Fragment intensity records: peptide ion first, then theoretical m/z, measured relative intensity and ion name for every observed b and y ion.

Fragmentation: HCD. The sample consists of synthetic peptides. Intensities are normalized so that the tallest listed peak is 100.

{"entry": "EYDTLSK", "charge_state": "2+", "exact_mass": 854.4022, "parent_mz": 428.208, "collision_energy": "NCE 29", "peaks": [[147.113,25.07,"y(1)"],[234.145,100.00,"y(2)"],[282.155,0.61,"y(5)++"],[293.113,0.39,"b(2)"],[347.229,41.09,"y(3)"],[363.687,3.11,"y(6)++"],[448.277,40.94,"y(4)"],[563.304,86.33,"y(5)"],[726.367,7.66,"y(6)"]]}

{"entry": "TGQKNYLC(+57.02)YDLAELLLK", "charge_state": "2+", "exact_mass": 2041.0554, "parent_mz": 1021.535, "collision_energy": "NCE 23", "peaks": [[147.113,12.24,"y(1)"],[260.197,44.68,"y(2)"],[287.135,44.80,"b(3)"],[373.281,34.55,"y(3)"],[415.230,62.21,"b(4)"],[486.365,38.55,"y(4)"],[529.273,63.87,"b(5)"],[615.408,24.16,"y(5)"],[686.445,17.46,"y(6)"],[692.336,73.93,"b(6)"],[714.335,13.44,"b(12)++"],[778.856,61.77,"b(13)++"],[799.529,58.35,"y(7)"],[805.420,92.09,"b(7)"],[835.398,89.89,"b(14)++"],[878.471,86.82,"y(14)++"],[891.940,100.00,"b(15)++"],[914.556,32.64,"y(8)"],[942.500,46.88,"y(15)++"],[948.482,66.06,"b(16)++"],[965.451,37.89,"b(8)"],[971.011,5.66,"y(16)++"],[1077.619,32.06,"y(9)"],[1128.514,24.29,"b(9)"],[1237.650,81.84,"y(10)"],[1243.541,42.48,"b(10)"],[1350.734,68.41,"y(11)"],[1356.625,13.60,"b(11)"],[1427.662,6.98,"b(12)"],[1513.797,41.60,"y(12)"],[1556.705,15.26,"b(13)"],[1627.840,55.18,"y(13)"],[1669.789,12.50,"b(14)"],[1782.873,13.55,"b(15)"]]}

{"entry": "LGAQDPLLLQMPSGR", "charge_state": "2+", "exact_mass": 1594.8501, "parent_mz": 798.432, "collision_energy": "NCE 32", "peaks": [[171.113,10.22,"b(2)"],[175.119,3.40,"y(1)"],[232.140,1.80,"y(2)"],[242.150,7.38,"b(3)"],[319.172,0.83,"y(3)"],[370.208,6.37,"b(4)"],[416.225,35.94,"y(4)"],[485.235,18.73,"b(5)"],[547.266,20.98,"y(5)"],[556.318,10.36,"y(10)++"],[582.288,1.85,"b(6)"],[675.324,26.78,"y(6)"],[695.372,6.95,"b(7)"],[788.408,42.24,"y(7)"],[808.456,6.84,"b(8)"],[901.492,22.97,"y(8)"],[921.540,2.08,"b(9)"],[1014.576,8.43,"y(9)"],[1049.599,0.98,"b(10)"],[1111.629,100.00,"y(10)"],[1226.656,24.35,"y(11)"],[1354.715,2.55,"y(12)"]]}

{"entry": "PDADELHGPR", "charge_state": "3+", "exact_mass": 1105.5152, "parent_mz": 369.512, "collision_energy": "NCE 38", "peaks": [[175.119,31.71,"y(1)"],[213.087,20.23,"b(2)"],[233.630,43.65,"y(4)++"],[272.172,17.40,"y(2)"],[284.124,8.39,"b(3)"],[290.172,4.97,"y(5)++"],[329.193,100.00,"y(3)"],[354.693,1.75,"y(6)++"],[399.151,17.42,"b(4)"],[412.206,4.59,"y(7)++"],[447.725,1.78,"y(8)++"],[466.252,72.95,"y(4)"],[528.194,4.66,"b(5)"],[579.336,25.32,"y(5)"],[708.379,16.52,"y(6)"],[823.406,20.42,"y(7)"],[894.443,1.36,"y(8)"]]}

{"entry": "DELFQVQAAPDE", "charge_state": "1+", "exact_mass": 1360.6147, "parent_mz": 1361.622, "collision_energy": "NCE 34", "peaks": [[148.060,0.68,"y(1)"],[245.077,59.23,"b(2)"],[263.087,4.21,"y(2)"],[358.161,100.00,"b(3)"],[360.140,68.16,"y(3)"],[431.177,16.93,"y(4)"],[505.229,42.43,"b(4)"],[630.273,4.95,"y(6)"],[633.288,26.54,"b(5)"],[729.341,2.56,"y(7)"],[732.356,27.69,"b(6)"],[857.400,1.37,"y(8)"],[860.415,3.97,"b(7)"],[931.452,14.88,"b(8)"],[1002.489,3.22,"b(9)"]]}

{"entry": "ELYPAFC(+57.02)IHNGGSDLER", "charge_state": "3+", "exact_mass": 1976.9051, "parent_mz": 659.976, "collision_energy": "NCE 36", "peaks": [[175.119,29.93,"y(1)"],[243.134,61.08,"b(2)"],[417.246,49.93,"y(3)"],[492.728,24.13,"y(9)++"],[629.286,25.51,"y(11)++"],[676.326,7.92,"y(6)"],[702.820,35.35,"y(12)++"],[733.348,66.80,"y(7)"],[738.338,33.96,"y(13)++"],[786.865,40.06,"y(14)++"],[847.390,96.14,"y(8)"],[984.449,100.00,"y(9)"],[1097.533,29.81,"y(10)"],[1257.564,10.21,"y(11)"]]}

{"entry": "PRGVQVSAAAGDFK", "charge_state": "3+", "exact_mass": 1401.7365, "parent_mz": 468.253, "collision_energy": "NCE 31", "peaks": [[147.113,19.27,"y(1)"],[205.629,3.74,"b(4)++"],[254.161,4.05,"b(2)"],[269.658,60.45,"b(5)++"],[294.181,54.25,"y(2)"],[311.183,5.06,"b(3)"],[319.193,10.07,"b(6)++"],[362.709,17.76,"b(7)++"],[398.227,8.48,"b(8)++"],[409.208,6.03,"y(3)"],[410.251,21.86,"b(4)"],[433.746,1.84,"b(9)++"],[466.230,34.96,"y(4)"],[537.267,58.25,"y(5)"],[538.310,100.00,"b(5)"],[608.304,67.63,"y(6)"],[637.378,30.32,"b(6)"],[679.341,55.22,"y(7)"],[724.410,5.82,"b(7)"],[766.373,56.25,"y(8)"],[795.447,10.85,"b(8)"],[865.441,7.98,"y(9)"]]}

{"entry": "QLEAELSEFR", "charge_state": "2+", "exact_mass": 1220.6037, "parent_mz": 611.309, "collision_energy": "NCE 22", "peaks": [[175.119,8.23,"y(1)"],[242.150,46.02,"b(2)"],[322.187,30.69,"y(2)"],[326.177,6.14,"y(5)++"],[371.193,17.94,"b(3)"],[390.698,0.93,"y(6)++"],[426.217,11.81,"y(7)++"],[442.230,6.22,"b(4)"],[451.230,23.49,"y(3)"],[490.738,9.05,"y(8)++"],[538.262,100.00,"y(4)"],[547.280,3.50,"y(9)++"],[571.272,7.52,"b(5)"],[651.346,96.53,"y(5)"],[684.356,5.49,"b(6)"],[771.388,1.16,"b(7)"],[780.389,51.03,"y(6)"],[851.426,48.54,"y(7)"],[900.431,1.18,"b(8)"],[980.468,60.40,"y(8)"],[1047.499,0.62,"b(9)"],[1093.552,4.55,"y(9)"]]}

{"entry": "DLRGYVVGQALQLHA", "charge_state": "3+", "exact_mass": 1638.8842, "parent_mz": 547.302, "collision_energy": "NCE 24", "peaks": [[227.114,11.36,"y(2)"],[229.118,1.27,"b(2)"],[234.632,0.72,"y(4)++"],[291.174,9.41,"y(5)++"],[303.156,1.42,"b(5)++"],[326.692,7.06,"y(6)++"],[340.198,13.16,"y(3)"],[352.690,12.32,"b(6)++"],[385.219,0.78,"b(3)"],[390.722,12.66,"y(7)++"],[402.224,17.68,"b(7)++"],[419.233,22.71,"y(8)++"],[430.735,15.83,"b(8)++"],[468.257,30.10,"y(4)"],[468.767,15.32,"y(9)++"],[494.764,29.37,"b(9)++"],[518.301,1.03,"y(10)++"],[530.283,41.77,"b(10)++"],[581.341,66.06,"y(5)"],[586.825,4.19,"b(11)++"],[605.304,12.35,"b(5)"],[650.854,2.26,"b(12)++"],[652.378,71.04,"y(6)"],[704.373,100.00,"b(6)"],[706.394,3.32,"y(13)++"],[707.396,1.65,"b(13)++"],[775.926,1.06,"b(14)++"],[780.436,15.42,"y(7)"],[803.441,61.87,"b(7)"],[837.458,53.91,"y(8)"],[860.462,19.30,"b(8)"],[936.526,5.60,"y(9)"],[988.521,8.96,"b(9)"],[1059.558,7.34,"b(10)"]]}

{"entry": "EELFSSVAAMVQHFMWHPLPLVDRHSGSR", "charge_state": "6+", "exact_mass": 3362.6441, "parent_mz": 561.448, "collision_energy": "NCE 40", "peaks": [[175.119,13.56,"y(1)"],[259.092,18.64,"b(2)"],[350.186,19.23,"y(6)++"],[372.177,7.59,"b(3)"],[375.204,6.43,"y(10)+++"],[457.234,3.59,"y(8)++"],[490.936,3.92,"y(13)+++"],[513.776,3.92,"y(9)++"],[519.245,3.50,"b(4)"],[543.263,11.16,"y(5)"],[562.302,100.00,"y(10)++"],[618.844,6.51,"y(11)++"],[645.665,4.10,"y(16)+++"],[667.370,71.19,"y(12)++"],[691.351,7.45,"y(17)+++"],[699.365,6.08,"y(6)"],[735.900,12.83,"y(13)++"],[828.940,9.00,"y(14)++"],[894.460,13.50,"y(15)++"],[967.994,8.17,"y(16)++"]]}

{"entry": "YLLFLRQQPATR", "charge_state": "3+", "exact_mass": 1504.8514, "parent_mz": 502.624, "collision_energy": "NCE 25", "peaks": [[175.119,0.47,"y(1)"],[222.632,1.14,"y(4)++"],[276.167,0.14,"y(2)"],[277.155,16.03,"b(2)"],[390.239,2.34,"b(3)"],[428.741,2.17,"y(7)++"],[444.257,4.60,"y(4)"],[485.283,8.94,"y(8)++"],[531.808,0.50,"b(8)++"],[537.307,0.46,"b(4)"],[558.817,29.20,"y(9)++"],[615.359,100.00,"y(10)++"],[615.853,70.26,"b(10)++"],[671.901,13.38,"y(11)++"],[700.374,0.79,"y(6)"]]}